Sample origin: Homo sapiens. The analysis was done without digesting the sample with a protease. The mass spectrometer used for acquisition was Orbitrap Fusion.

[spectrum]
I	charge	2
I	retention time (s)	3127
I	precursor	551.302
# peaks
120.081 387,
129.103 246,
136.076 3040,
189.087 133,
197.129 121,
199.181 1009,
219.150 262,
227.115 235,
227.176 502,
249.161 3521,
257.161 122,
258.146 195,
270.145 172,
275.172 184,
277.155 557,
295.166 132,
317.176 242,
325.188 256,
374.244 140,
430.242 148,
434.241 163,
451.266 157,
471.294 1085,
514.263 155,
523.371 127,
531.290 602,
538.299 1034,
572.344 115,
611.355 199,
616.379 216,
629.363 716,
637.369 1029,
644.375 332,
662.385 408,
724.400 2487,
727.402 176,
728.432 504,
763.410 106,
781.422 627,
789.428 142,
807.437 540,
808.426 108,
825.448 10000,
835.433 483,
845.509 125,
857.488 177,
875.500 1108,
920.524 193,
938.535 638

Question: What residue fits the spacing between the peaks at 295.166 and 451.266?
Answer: A difference of 156.100 is observed; it matches arginine (R), residue mass 156.101.

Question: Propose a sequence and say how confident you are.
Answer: YITSVSRLY - near certain

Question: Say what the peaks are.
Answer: 295.166 y(2), 451.266 y(3), 538.299 y(4), 637.369 y(5), 724.400 y(6), 825.448 y(7), 938.535 y(8), 277.155 b(2), 807.437 b(7), 920.524 b(8), 434.241 y(3)-NH3, 808.426 y(7)-NH3, 789.428 b(7)-H2O, 249.161 a(2), 189.087 internal-TS, 430.242 internal-SVSR, 136.076 imm(Y)

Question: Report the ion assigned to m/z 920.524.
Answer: m/z 920.524 is identified as b(8), representing the first 8 residues (YITSVSRL), charge 1+.

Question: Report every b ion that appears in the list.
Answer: b2, b7 and b8.